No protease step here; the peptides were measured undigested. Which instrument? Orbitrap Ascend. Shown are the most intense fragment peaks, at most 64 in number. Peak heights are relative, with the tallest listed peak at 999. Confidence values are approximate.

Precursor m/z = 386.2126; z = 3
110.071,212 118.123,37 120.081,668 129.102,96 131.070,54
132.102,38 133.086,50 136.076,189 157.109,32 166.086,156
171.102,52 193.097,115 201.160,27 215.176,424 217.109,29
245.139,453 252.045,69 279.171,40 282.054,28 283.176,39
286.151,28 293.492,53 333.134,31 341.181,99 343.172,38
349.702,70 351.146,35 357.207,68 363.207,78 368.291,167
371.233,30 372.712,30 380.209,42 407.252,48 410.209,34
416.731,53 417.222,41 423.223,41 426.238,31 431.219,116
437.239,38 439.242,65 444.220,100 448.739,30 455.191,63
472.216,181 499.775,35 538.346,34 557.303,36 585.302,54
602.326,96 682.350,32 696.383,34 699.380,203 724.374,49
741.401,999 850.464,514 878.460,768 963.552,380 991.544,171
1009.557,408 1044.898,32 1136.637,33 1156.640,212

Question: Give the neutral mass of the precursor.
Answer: The expression (m/z − 1.00728) × 3 evaluates to 1155.616 Da.

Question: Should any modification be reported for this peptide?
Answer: No, none.

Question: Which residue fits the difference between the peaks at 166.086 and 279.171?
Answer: A gap of 113.085 fits leucine or isoleucine (L/I), residue mass 113.084.

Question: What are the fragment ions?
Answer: y1+ 166.086, y2+ 279.171, b2+ 286.151, b3+ 343.172, b4+ 472.216, b5+ 585.302, b6+ 741.401, b7+ 878.460, b8+ 991.544, b4-NH3+ 455.191, b6-NH3+ 724.374, b7-NH3++ 431.219, a4+ 444.220, a5+ 557.303, a7+ 850.464, a8+ 963.552, parent-H2O+++ 380.209, int(IRH) 407.252, immonium H 110.071, immonium F 120.081

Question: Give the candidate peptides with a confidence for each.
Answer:
1) REGEIRHLF - firm, 99%

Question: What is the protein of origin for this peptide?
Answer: Transcription elongation factor SPT5 (SUPT5H, O00267), residues 610 to 618.

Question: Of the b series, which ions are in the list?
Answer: b2, b3, b4, b5, b6, b7 and b8.

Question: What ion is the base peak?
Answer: The ion observed at m/z 741.401 is b6+. It represents the first 6 residues (REGEIR), charge 1+.

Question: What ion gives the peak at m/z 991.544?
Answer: mz=991.544; ion=b8+; description=the first 8 residues (REGEIRHL), charge 1+